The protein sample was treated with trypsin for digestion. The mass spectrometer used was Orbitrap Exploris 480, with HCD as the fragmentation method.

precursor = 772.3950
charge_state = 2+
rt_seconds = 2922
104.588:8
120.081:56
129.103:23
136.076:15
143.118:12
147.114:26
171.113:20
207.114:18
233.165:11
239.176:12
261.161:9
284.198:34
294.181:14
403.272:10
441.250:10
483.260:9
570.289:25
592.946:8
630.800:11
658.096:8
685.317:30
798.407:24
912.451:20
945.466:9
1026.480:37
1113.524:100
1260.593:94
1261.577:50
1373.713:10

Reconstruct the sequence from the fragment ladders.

The precursor at m/z 772.3950 with charge 2+ has a neutral mass of 1542.775 Da.

y ions, from the C-terminus, starting at water plus a proton (19.018):
y1 147.114: +128.096 = K
y2 294.181: +147.067 = F
y3 441.250: +147.069 = F
y4 570.289: +129.039 = E
y5 685.317: +115.028 = D
y6 798.407: +113.090 = L/I
y7 912.451: +114.044 = N
y8 1026.480: +114.029 = N
y9 1113.524: +87.044 = S
y10 1260.593: +147.069 = F
From the last y ion up to MH+: 283.19 = a gap, not read here

b ions: N-terminus first, starting mass one proton (1.007):
b2 171.113: +170.106 = a gap that fits A + V, or G + L/I (order open)
b3 284.198: +113.085 = L/I

So far the sequence reads [170.106 Da]LFSNNLDEFFK, with masses in place of the unread parts. L = Leu or Ile.

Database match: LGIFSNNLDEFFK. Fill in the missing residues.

Gap 170.106 -> LG (170.106)
Total: 1542.772 Da calculated, 1542.775 Da from the precursor.

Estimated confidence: 99%
Annotation: 147.11 y1+, 294.18 y2+, 441.25 y3+, 570.29 y4+, 685.32 y5+, 798.41 y6+, 912.45 y7+, 1026.48 y8+, 1113.52 y9+, 1260.59 y10+, 630.80 y10++, 171.11 b2+, 284.20 b3+, 129.10 y1-H2O+, 143.12 a2+, 233.17 internal-IF-CO, 261.16 internal-IF, 120.08 imm F